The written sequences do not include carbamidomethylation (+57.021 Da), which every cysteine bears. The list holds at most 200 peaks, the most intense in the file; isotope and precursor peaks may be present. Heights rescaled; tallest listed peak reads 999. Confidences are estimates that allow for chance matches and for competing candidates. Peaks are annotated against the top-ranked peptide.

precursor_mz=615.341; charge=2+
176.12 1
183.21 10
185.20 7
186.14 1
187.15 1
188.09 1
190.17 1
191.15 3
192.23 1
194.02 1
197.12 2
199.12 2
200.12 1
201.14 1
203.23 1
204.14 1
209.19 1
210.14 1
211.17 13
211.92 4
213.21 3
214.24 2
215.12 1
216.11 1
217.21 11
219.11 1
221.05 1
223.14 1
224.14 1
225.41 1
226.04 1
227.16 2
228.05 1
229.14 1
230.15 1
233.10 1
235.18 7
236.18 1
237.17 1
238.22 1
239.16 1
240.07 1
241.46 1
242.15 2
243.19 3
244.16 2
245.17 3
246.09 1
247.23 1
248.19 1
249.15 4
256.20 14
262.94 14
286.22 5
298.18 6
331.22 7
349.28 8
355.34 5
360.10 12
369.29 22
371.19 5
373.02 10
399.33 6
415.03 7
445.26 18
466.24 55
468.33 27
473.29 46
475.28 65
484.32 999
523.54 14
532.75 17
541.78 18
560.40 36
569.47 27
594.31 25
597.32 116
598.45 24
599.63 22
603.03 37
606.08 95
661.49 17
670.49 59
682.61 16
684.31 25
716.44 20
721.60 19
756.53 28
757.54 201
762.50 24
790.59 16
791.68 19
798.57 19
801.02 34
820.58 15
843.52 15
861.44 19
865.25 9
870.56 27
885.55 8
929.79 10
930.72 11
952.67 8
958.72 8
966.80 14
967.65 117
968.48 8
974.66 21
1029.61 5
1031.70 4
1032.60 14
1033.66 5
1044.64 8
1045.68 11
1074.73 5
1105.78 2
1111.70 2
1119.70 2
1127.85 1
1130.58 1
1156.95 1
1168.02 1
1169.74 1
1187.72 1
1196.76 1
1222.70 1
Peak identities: 369.29 -> y(3) +LAR(+10.01); 468.33 -> y(4) +V; 569.47 -> y(5) +T; 670.49 -> y(6) +T; 757.54 -> y(7) +S; 870.56 -> y(8) +I; 967.65 -> y(9) +P; 484.32 -> y(9)(2+); 473.29 -> b(4); 560.40 -> b(5) +S; 762.50 -> b(7) +TT; 974.66 -> b(9) +VL; 606.08 -> prec-H2O(2+); 968.48 -> y(9) 13C
Best hit: FDPISTTVLAR(+10.01) (99%)
Mods: a heavy SILAC label on R11
Formula: C49[13C]6H90N10[15N]4O17
Calculated mass: 1228.6691 Da
Matched intensity: 63%
Backbone bonds with an ion: 8 of 10
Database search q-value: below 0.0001
Protein match: Cell shape-determining protein MreC (mreC, A0A0H3KD55)
Protein's organism: Staphylococcus aureus
Neutral mass: 1228.667 Da

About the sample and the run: The sample was taken from Staphylococcus aureus subsp. aureus str. Newman. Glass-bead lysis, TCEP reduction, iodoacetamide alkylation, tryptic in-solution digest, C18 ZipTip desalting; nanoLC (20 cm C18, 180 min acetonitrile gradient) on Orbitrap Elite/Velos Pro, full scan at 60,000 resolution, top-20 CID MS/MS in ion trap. Sample details: strain: Newman; material: cells; medium: chemically defined medium without methionine; treatment: methionine addition after methionine deprivation; dose: 10 mM methionine. Proteins were digested with trypsin. The fragment scans are low resolution (about ±0.5 m/z).